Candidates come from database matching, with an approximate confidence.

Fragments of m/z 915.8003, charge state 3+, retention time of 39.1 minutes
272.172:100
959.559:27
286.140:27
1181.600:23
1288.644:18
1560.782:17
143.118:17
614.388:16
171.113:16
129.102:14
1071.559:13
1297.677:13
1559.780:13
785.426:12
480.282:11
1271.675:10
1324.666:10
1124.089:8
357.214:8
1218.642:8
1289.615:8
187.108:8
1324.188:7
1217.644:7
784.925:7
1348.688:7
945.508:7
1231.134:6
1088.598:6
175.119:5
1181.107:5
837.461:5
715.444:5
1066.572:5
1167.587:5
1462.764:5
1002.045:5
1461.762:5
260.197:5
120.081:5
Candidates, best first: {"VADVDDELAEKVLMEEPFTPKELK": "90%"}
Modified residues: none
Elemental formula: C122H197N27O42S
Precursor mass error: -1.4 ppm
Share of listed intensity explained: 41%
Cleavages seen: 11 of 23
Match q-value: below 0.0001
From protein: Elongation factor G (fusA, B2UMU2)
Observed mass: 2744.379 Da
Residues whose order the peaks leave open: V1-A2, D5-V12, P17-F18, P20-E22, L23-K24
Peak annotations: 959.559 (y8), 286.140 (b3), 143.118 (a2), 614.388 (y5), 171.113 (b2), 129.102 (y1-H2O), 1071.559 (y9-NH3), 480.282 (y8(2+)), 357.214 (int. EKV), 1218.642 (y10 13C), 1217.644 (y10), 1348.688 (y11), 1088.598 (y9), 1181.107 (y20(2+)), 715.444 (y6), 1462.764 (y12 13C), 1461.762 (y12), 260.197 (y2), 120.081 (imm. F)

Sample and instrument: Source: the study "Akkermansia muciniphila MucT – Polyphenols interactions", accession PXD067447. The sample comes from Akkermansia muciniphila ATCC BAA-835. The sample: strain: MucT (ATCC BAA-835); material: cells; medium: basal medium; treatment: vehicle control; time: 21 h. The protease used was trypsin. Instrument: Orbitrap Exploris 480 (fragmentation by HCD).